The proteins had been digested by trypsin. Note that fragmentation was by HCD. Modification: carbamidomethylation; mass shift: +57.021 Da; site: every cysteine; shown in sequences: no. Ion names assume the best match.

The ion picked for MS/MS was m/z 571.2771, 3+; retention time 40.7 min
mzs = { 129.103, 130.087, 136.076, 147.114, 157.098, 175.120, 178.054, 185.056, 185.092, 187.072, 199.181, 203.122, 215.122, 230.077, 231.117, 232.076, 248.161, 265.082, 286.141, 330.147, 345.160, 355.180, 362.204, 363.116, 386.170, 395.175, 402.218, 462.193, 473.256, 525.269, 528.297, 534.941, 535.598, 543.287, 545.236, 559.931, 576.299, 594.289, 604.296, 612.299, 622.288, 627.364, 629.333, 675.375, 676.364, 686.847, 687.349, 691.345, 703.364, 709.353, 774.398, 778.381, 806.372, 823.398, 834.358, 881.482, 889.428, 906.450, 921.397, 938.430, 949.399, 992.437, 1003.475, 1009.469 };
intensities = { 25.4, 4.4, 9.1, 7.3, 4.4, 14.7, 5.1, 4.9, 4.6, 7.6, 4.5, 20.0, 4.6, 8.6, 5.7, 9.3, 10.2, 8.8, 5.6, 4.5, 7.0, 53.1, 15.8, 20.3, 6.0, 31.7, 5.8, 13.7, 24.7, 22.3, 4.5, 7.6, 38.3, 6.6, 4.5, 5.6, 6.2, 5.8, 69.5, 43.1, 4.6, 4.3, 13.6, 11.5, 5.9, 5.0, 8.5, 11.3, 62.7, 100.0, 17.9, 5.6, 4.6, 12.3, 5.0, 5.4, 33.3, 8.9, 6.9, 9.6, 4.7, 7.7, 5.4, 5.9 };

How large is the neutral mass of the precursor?
Subtract 1.00728 from the m/z and multiply the result by 3: 1710.809 Da.

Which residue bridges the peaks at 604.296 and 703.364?
Gap: 99.068 | Match: valine (V) | Residue mass: 99.068

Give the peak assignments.
y1 +K (147.11), y2 +T (248.16), y3 +N (362.20), y4 +Y (525.27), y5 +S (612.30), y6 +P (709.35), y6^2 (355.18), y7 +N (823.40), y8 +D (938.43), y9 +A (1009.47), b3 +KLC (402.22), b4 +A (473.26), b5 +M (604.30), b6 +V (703.36), b7 +A (774.40), b8 +D (889.43), b9 +N (1003.48), b11^2 +PS (594.29), y1-H2O (129.10), y1-NH3 (130.09), y6-H2O (691.35), y7-NH3 (806.37), y8-NH3 (921.40), y9-NH3 (992.44), a5 (576.30), a6 (675.38), internal PS-CO (157.10), internal PS (185.09), internal AD (187.07), internal MV-CO (203.12), internal DN (230.08), internal MV (231.12), internal CA (232.08), internal VAD (286.14), internal LCA (345.16), internal CAM (363.12), imm(Y) (136.08)

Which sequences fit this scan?
KLCAMVADNPSYNTK (secure, 99%)